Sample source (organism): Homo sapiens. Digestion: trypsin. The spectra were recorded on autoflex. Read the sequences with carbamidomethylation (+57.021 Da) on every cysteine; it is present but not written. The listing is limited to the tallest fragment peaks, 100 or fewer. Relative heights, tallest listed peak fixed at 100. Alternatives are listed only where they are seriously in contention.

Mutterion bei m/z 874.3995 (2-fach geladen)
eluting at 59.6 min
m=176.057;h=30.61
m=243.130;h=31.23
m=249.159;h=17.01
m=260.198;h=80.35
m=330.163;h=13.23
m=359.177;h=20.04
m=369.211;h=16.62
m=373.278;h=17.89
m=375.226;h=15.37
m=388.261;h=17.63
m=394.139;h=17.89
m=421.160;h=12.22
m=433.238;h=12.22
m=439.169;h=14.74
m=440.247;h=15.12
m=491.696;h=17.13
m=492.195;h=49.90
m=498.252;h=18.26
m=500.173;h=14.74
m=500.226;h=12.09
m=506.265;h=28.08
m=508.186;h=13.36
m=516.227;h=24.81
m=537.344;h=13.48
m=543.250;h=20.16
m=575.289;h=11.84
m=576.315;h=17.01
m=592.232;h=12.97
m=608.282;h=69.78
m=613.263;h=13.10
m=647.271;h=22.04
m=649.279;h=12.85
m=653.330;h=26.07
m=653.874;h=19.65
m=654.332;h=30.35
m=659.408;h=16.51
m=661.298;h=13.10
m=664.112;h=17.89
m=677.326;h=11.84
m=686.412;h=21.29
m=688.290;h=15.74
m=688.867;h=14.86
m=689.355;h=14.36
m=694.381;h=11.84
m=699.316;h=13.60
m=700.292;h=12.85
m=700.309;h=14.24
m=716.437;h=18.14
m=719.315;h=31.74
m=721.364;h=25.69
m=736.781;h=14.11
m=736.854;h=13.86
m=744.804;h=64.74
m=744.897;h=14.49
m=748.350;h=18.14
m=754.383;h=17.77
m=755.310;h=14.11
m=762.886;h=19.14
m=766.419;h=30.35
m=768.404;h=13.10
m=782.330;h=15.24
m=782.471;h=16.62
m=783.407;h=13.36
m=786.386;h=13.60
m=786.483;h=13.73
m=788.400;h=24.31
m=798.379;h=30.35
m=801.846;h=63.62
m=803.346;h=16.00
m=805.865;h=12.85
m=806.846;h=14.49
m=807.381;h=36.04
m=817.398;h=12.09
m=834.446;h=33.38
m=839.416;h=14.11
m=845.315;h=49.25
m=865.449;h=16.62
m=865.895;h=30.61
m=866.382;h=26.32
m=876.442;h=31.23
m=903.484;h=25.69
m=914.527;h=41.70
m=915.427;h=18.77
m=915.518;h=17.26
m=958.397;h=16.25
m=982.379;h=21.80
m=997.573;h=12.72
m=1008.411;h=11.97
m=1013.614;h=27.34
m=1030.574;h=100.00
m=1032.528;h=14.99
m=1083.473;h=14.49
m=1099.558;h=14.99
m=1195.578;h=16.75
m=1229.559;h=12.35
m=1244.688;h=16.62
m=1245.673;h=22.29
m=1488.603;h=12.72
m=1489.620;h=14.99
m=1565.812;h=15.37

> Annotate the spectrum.
260.198 is y(2) | 375.226 is y(3) | 421.160 is b(3)-H2O | 439.169 is b(3) | 491.696 is b(7)^2+ | 506.265 is y(4) | 613.263 is b(9)-NH3^2+ | 653.330 is y(5) | 744.804 is b(11)^2+ | 748.350 is y(11)^2+ | 766.419 is y(6) | 805.865 is y(12)^2+ | 845.315 is b(6) | 865.895 is prec-NH3^2+ | 903.484 is y(7) | 982.379 is b(7) | 1032.528 is y(8) | 1195.578 is y(9) | 1488.603 is b(11)

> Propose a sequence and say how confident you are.
  HDWNYEHLFMDIK (secure)

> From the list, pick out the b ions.
b3, b6, b7 and b11.

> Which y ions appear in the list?
y2, y3, y4, y5, y6, y7, y8, y9, y11 and y12.